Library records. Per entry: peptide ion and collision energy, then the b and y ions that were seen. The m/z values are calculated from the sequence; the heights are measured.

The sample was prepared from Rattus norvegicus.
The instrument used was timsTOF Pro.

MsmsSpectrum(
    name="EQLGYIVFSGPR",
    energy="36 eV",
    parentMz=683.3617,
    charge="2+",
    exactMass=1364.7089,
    mz=[258.108, 329.193, 371.193, 416.225, 563.294, 591.277, 662.362, 775.446, 938.509, 995.531, 1108.615],
    rel_int=[49, 62, 7, 92, 100, 37, 70, 85, 38, 85, 44],
    ann=["b2", "y3", "b3", "y4", "y5", "b5", "y6", "y7", "y8", "y9", "y10"]
)

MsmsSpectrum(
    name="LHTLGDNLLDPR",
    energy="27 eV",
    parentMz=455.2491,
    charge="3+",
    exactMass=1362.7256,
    mz=[272.172, 307.187, 352.198, 387.199, 465.282, 500.283, 522.303, 613.367, 637.330, 751.373, 864.457],
    rel_int=[100, 50, 31, 36, 5, 32, 28, 28, 43, 49, 6],
    ann=["y2", "y5++", "b3", "y3", "b4", "y4", "b5", "y5", "b6", "b7", "b8"]
)

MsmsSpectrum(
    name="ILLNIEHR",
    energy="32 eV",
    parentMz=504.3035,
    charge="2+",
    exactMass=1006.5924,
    mz=[227.175, 312.178, 340.259, 441.220, 554.305, 567.386, 668.347, 781.432, 894.516],
    rel_int=[15, 17, 8, 18, 14, 15, 53, 100, 28],
    ann=["b2", "y2", "b3", "y3", "y4", "b5", "y5", "y6", "y7"]
)

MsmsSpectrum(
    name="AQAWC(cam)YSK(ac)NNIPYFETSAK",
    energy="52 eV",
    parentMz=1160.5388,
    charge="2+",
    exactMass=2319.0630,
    mz=[271.140, 305.182, 406.230, 457.219, 535.272, 617.250, 682.341, 780.313, 845.404, 867.345, 942.457, 1037.451, 1055.541, 1151.494, 1169.584, 1265.537, 1283.627, 1378.621, 1453.732, 1540.764, 1703.828],
    rel_int=[44, 59, 41, 6, 31, 61, 37, 39, 22, 18, 100, 38, 12, 37, 31, 25, 33, 67, 13, 5, 5],
    ann=["b3", "y3", "y4", "b4", "y5", "b5", "y6", "b6", "y7", "b7", "y8", "b8", "y9", "b9", "y10", "b10", "y11", "b11", "y12", "y13", "y14"]
)

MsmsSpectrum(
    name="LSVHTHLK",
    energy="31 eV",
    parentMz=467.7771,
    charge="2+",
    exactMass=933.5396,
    mz=[397.256, 437.251, 498.303, 538.298, 635.362, 675.357, 734.431, 788.441, 821.463],
    rel_int=[83, 51, 73, 100, 88, 25, 44, 56, 54],
    ann=["y3", "b4", "y4", "b5", "y5", "b6", "y6", "b7", "y7"]
)

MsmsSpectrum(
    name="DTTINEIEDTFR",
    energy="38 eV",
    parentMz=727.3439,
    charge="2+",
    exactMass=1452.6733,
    mz=[318.130, 322.187, 423.235, 431.214, 538.262, 545.257, 667.305, 674.299, 780.389, 787.383, 909.431, 916.426, 1023.474, 1031.453, 1132.500, 1136.558, 1237.606, 1279.569],
    rel_int=[46, 17, 27, 42, 30, 18, 84, 14, 100, 10, 43, 11, 78, 11, 8, 23, 13, 9],
    ann=["b3", "y2", "y3", "b4", "y4", "b5", "y5", "b6", "y6", "b7", "y7", "b8", "y8", "b9", "b10", "y9", "y10", "b11"]
)